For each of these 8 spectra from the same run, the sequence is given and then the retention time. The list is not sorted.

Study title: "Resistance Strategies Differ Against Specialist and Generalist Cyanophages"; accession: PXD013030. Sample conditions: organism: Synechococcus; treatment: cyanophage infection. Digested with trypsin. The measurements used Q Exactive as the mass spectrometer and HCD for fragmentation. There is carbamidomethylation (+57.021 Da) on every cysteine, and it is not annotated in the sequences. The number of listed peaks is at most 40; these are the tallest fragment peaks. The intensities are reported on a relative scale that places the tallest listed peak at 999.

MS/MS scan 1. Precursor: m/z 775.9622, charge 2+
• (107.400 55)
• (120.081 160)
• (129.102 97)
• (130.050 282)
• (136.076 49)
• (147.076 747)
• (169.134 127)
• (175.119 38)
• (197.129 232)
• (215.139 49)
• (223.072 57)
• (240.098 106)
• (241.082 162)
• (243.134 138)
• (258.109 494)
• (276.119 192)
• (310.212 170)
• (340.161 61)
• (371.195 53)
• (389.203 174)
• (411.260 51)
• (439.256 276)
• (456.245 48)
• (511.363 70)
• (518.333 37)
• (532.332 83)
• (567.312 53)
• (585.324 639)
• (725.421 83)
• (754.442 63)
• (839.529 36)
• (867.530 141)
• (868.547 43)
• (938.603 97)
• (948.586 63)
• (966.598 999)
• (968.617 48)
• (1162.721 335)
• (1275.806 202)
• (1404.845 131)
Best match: KIGLVQDLVPVLEQ, 0.99
Labelled peaks:
- y1-17, 130.050
- y1, 147.076
- int. VP-28, 169.134
- int. VP, 197.129
- int. LE-28, 215.139
- int. LE, 243.134
- y2-18, 258.109
- y2, 276.119
- int. LVP, 310.212
- y3-18, 371.195
- y3, 389.203
- int. PVLE, 439.256
- int. LVQD, 456.245
- b5, 511.363
- b10^2+, 532.332
- y5-18, 567.312
- y5, 585.324
- b7, 754.442
- a8, 839.529
- b8, 867.530
- a9, 938.603
- b9-18, 948.586
- b9, 966.598
- b11, 1162.721
- b12, 1275.806
- b13, 1404.845
Retention time: 213.2 min

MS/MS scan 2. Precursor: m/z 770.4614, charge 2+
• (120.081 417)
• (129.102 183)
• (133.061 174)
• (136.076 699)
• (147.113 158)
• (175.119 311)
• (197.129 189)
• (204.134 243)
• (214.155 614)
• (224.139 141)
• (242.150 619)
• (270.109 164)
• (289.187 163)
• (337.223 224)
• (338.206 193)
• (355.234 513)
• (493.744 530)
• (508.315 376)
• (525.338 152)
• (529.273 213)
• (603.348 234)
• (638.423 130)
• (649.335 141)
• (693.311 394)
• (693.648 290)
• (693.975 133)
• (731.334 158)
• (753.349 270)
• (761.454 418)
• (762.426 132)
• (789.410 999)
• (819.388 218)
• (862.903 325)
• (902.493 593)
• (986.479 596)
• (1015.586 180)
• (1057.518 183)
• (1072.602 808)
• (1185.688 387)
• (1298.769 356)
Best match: QILLGLIGEGTGVAAK, 0.99
Labelled peaks:
- y1-18, 129.102
- y1, 147.113
- a2, 214.155
- b2-18, 224.139
- b2, 242.150
- y3, 289.187
- b3-18, 337.223
- b3-17, 338.206
- b3, 355.234
- b5-17, 508.315
- b5, 525.338
- y7, 603.348
- b6, 638.423
- p-18^2+, 761.454
- y9, 789.410
- y10, 902.493
- y11, 1015.586
- y12, 1072.602
- y13, 1185.688
- y14, 1298.769
Retention time: 197.6 min

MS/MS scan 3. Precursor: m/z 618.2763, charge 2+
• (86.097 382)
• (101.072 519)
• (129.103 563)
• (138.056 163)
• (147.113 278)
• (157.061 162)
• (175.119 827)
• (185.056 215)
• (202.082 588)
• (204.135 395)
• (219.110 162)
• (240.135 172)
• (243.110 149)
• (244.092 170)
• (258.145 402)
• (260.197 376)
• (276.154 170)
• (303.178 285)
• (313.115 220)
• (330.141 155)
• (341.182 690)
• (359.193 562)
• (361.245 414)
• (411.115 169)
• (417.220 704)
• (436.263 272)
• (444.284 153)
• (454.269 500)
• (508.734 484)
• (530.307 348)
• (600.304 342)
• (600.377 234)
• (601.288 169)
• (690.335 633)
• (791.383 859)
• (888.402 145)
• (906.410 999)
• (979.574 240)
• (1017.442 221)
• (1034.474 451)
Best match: SNQDTCLNQR, 0.99
Labelled peaks:
- immonium L/I, 86.097
- immonium Q, 101.072
- y1, 175.119
- b2-17, 185.056
- b2, 202.082
- int. NQ, 243.110
- int. QD, 244.092
- y2, 303.178
- b3-17, 313.115
- b3, 330.141
- y3, 417.220
- y8-18^2+, 508.734
- y4, 530.307
- y5, 690.335
- y6, 791.383
- y7-18, 888.402
- y7, 906.410
- y8-17, 1017.442
- y8, 1034.474
Retention time: 56.2 min

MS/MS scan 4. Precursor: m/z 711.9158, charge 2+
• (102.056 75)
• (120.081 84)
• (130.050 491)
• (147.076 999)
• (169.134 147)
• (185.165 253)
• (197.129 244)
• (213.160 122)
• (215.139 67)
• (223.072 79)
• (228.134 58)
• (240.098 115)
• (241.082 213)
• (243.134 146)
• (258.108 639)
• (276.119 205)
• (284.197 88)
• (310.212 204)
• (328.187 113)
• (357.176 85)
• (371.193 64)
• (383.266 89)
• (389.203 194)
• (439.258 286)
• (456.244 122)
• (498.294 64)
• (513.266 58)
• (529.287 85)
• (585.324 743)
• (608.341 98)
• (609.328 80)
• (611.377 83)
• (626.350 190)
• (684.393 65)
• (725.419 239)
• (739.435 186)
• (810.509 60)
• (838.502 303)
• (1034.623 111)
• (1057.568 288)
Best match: IGLVQDLVPVLEQ, 0.99
Labelled peaks:
- immonium E, 102.056
- y1-17, 130.050
- y1, 147.076
- int. VP-28, 169.134
- int. LV-28, 185.165
- int. VP, 197.129
- int. LV, 213.160
- int. LE-28, 215.139
- int. VQ, 228.134
- int. LE, 243.134
- y2-18, 258.108
- y2, 276.119
- b3, 284.197
- int. LVP, 310.212
- int. DLV, 328.187
- int. QDL, 357.176
- y3-18, 371.193
- b4, 383.266
- y3, 389.203
- int. PVLE, 439.258
- int. LVQD, 456.244
- y5, 585.324
- b6-18, 608.341
- b6-17, 609.328
- b6, 626.350
- y6, 684.393
- b7, 739.435
- a8, 810.509
- b8, 838.502
- b10, 1034.623
Retention time: 229.2 min

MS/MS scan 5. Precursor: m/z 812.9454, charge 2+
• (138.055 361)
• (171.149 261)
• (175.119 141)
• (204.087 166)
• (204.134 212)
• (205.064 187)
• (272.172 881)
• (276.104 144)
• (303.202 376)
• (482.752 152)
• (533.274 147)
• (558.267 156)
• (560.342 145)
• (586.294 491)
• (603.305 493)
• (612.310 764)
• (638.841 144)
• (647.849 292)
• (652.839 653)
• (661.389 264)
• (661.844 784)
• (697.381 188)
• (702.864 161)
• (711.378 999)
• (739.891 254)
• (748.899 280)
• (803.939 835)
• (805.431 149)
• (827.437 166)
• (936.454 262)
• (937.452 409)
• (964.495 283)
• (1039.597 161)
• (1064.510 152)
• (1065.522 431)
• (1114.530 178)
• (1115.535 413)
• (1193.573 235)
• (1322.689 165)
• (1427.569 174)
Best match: RLSGGDQLHTGTVVGK, 0.99
Labelled peaks:
- y2, 204.134
- y3, 303.202
- b9^2+, 482.752
- b10^2+, 533.274
- y6, 560.342
- b6, 586.294
- b12-18^2+, 603.305
- b12^2+, 612.310
- b13-18^2+, 652.839
- y7, 661.389
- b13^2+, 661.844
- b14-17^2+, 702.864
- b14^2+, 711.378
- b15^2+, 739.891
- p-18^2+, 803.939
- b8, 827.437
- b9, 964.495
- y10, 1039.597
- b13, 1322.689
Retention time: 76.0 min

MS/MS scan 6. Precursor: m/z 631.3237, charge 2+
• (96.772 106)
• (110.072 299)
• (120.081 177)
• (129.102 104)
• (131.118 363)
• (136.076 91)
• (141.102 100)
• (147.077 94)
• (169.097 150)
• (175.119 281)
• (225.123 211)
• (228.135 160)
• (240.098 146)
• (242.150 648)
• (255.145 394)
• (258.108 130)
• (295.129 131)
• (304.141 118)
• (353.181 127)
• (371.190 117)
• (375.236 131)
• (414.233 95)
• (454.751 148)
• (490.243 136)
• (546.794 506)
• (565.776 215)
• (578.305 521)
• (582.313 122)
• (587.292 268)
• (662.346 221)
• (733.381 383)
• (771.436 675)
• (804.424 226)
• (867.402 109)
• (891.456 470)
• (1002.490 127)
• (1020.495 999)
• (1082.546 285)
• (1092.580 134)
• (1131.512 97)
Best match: LQESAASELASR, 0.99
Labelled peaks:
- y1, 175.119
- b2-17, 225.123
- int. QE-18, 240.098
- b2, 242.150
- int. QE, 258.108
- b3-18, 353.181
- b3, 371.190
- y11-18^2+, 565.776
- y6, 662.346
- y7, 733.381
- y8, 804.424
- y9, 891.456
- y10-18, 1002.490
- y10, 1020.495
- y11-17, 1131.512
Retention time: 99.8 min

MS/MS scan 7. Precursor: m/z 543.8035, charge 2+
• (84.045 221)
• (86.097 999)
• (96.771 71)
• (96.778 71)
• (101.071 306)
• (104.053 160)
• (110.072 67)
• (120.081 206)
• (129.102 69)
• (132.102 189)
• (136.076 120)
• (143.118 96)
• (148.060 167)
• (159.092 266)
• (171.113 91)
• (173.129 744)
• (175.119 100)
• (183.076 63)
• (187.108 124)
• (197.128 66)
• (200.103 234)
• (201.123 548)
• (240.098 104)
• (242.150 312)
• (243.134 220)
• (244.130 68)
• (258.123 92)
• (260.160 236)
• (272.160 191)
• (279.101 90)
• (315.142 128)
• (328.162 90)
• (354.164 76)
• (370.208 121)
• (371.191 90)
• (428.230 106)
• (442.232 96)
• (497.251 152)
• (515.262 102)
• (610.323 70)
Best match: SIAWGIAQQL, 0.99
Labelled peaks:
- immonium Q-17, 84.045
- immonium L/I, 86.097
- immonium Q, 101.071
- y1, 132.102
- int. GI-28, 143.118
- immonium W, 159.092
- int. GI, 171.113
- a2, 173.129
- int. AQ, 200.103
- b2, 201.123
- y2-18, 242.150
- y2-17, 243.134
- int. AW, 258.123
- y2, 260.160
- b3, 272.160
- int. AQQ, 328.162
- y3-18, 370.208
- y3-17, 371.191
- int. IAWG, 428.230
- y4-17, 442.232
- b5-18, 497.251
- b5, 515.262
Retention time: 206.3 min

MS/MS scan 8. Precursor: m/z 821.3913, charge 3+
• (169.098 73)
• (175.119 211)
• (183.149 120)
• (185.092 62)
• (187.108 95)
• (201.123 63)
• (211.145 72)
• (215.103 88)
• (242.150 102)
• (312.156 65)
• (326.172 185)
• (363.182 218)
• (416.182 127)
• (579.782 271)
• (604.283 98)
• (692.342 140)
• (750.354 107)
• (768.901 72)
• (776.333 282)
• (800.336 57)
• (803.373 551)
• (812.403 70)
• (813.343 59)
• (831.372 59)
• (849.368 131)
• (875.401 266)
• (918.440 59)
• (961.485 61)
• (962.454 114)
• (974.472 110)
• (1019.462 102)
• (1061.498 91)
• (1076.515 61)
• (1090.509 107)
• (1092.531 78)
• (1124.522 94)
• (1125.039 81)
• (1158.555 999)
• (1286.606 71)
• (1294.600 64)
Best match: VDPLDSTSTM[Oxidation]LQPSVVGDEHYR, 0.99
Labelled peaks:
- y1, 175.119
- int. PL-28, 183.149
- int. PS, 185.092
- a2, 187.108
- int. PL, 211.145
- b2, 215.103
- int. LQ, 242.150
- b3, 312.156
- int. DPL, 326.172
- y10^2+, 579.782
- y4, 604.283
- y6, 776.333
- y7, 875.401
- y16^2+, 918.440
- y8, 974.472
- y18^2+, 1019.462
- y9, 1061.498
- y20-64^2+, 1092.531
- y20^2+, 1124.522
- y10, 1158.555
- y11, 1286.606
Retention time: 148.6 min